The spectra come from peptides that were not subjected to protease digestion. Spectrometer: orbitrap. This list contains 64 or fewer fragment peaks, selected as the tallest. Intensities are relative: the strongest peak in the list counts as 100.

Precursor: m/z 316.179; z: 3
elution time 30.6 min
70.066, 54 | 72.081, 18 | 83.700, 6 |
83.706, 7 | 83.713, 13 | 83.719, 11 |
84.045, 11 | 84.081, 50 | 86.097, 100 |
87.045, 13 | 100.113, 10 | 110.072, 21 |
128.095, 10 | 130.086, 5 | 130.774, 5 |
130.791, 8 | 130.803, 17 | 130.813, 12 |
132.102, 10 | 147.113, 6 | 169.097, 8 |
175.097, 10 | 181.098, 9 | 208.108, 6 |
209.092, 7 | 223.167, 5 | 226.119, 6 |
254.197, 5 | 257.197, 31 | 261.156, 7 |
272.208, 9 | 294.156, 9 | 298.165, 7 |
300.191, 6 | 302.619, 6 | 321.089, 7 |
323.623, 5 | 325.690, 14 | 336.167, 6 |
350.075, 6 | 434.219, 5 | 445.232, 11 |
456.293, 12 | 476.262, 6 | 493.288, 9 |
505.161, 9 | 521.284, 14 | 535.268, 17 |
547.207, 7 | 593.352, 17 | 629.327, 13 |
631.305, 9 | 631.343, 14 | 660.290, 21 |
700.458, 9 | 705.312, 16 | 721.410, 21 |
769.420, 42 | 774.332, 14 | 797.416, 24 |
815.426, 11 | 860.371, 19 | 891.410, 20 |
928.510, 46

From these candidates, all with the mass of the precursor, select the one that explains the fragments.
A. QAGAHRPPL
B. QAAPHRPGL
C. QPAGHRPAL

Answer: C, QPAGHRPAL.

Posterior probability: 99%
Peaks accounted for: 132.102 = y1, 300.191 = y3, 456.293 = y4, 593.352 = y5, 325.690 = y6++, 721.410 = y7, 226.119 = b2, 815.426 = b8, 208.108 = b2-H2O, 209.092 = b2-NH3, 336.167 = b4-H2O, 629.327 = b6-H2O, 797.416 = b8-H2O, 70.066 = P immonium, 84.045 = Q-NH3 immonium, 86.097 = L/I immonium, 110.072 = H immonium